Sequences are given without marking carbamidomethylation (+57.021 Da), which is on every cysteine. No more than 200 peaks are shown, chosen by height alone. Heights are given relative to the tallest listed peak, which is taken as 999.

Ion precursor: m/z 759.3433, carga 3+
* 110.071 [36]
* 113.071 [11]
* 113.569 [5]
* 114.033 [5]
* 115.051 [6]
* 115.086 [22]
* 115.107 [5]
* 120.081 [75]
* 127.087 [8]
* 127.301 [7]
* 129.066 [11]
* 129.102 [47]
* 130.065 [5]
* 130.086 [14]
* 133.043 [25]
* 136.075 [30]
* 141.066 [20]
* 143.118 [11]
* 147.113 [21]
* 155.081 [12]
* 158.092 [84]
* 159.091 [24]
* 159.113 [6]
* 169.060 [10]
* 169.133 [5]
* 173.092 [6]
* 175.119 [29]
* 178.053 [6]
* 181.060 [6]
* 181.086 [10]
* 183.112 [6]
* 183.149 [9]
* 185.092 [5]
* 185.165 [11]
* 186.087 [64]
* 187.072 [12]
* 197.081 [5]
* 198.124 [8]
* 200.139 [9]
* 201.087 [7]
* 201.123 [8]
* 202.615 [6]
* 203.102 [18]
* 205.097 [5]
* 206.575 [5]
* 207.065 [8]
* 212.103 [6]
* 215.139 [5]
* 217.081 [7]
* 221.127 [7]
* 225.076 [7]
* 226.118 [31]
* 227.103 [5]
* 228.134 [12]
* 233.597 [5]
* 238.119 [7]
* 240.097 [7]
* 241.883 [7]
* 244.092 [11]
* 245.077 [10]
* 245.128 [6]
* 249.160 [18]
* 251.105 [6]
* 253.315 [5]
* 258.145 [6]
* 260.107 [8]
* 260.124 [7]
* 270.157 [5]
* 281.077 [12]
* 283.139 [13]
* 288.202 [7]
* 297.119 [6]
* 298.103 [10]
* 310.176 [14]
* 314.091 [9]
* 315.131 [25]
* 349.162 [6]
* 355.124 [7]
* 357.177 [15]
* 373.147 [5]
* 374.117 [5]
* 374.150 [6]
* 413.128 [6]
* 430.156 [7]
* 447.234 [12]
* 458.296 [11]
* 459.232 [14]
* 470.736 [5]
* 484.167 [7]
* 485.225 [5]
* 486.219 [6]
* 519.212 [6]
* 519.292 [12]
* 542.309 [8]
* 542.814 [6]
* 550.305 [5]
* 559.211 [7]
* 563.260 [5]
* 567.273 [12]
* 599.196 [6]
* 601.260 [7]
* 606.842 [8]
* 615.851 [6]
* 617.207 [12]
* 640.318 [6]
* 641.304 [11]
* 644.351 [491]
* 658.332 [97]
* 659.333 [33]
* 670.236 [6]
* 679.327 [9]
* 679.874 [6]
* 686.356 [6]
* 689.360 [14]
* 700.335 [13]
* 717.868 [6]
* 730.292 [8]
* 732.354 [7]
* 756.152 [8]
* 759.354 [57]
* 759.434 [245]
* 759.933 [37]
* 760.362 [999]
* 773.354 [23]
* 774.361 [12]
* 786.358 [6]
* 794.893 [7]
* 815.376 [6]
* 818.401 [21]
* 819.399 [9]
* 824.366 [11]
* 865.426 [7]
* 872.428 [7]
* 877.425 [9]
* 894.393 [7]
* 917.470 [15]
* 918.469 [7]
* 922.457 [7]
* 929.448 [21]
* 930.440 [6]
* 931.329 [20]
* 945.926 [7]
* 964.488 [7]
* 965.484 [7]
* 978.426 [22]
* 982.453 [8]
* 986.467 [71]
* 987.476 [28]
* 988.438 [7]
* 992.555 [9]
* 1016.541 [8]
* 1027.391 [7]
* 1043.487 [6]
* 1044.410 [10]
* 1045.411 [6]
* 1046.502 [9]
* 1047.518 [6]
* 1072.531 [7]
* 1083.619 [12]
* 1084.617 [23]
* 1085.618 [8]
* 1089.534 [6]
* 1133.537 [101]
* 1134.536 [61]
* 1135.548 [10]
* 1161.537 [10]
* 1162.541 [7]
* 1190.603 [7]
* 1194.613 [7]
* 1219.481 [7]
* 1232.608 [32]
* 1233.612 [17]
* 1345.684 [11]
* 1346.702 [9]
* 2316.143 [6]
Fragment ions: 147.11 is y1, 447.23 is y3, 658.33 is y5, 773.35 is y6, 872.43 is y7, 929.45 is y8, 986.47 is y9, 1133.54 is y10, 567.27 is y10²⁺, 1232.61 is y11, 1345.68 is y12, 794.89 is y15²⁺, 186.09 is b2, 315.13 is b3, 430.16 is b4, 931.33 is b9, 1044.41 is b10, 129.10 is y1-H2O, 130.09 is y1-NH3, 641.30 is y5-NH3, 485.23 is y9-NH3²⁺, 169.06 is b2-NH3, 297.12 is b3-H2O, 298.10 is b3-NH3, 413.13 is b4-NH3, 670.24 is b6-H2O, 1027.39 is b10-NH3, 158.09 is a2, 244.09 is EGG internal, 357.18 is GGEL internal, 374.12 is EDE internal, 110.07 is H immonium, 120.08 is F immonium, 659.33 is y5 13C, 774.36 is y6 13C, 987.48 is y9 13C, 1045.41 is b10 13C, 1134.54 is y10 13C, 1135.55 is y10 13C2, 1233.61 is y11 13C
Ranking:
1) NAEDEEGGELVFGGVDPNH[Oxidation]FK (possible, 55%)
2) NAEDEEGGELVFGGVDP[Oxidation]NHFK (unlikely, 5%)

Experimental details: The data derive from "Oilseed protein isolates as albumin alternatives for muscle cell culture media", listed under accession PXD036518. Sample conditions: organism: Brassica napus; material: rapeseed protein isolate; extract: alkaline extraction, acid precipitation, soluble at pH 7.2, ultrafiltration 3 kDa. The digesting enzyme was trypsin. Fragment spectra were generated by HCD and measured on Orbitrap Exploris 480.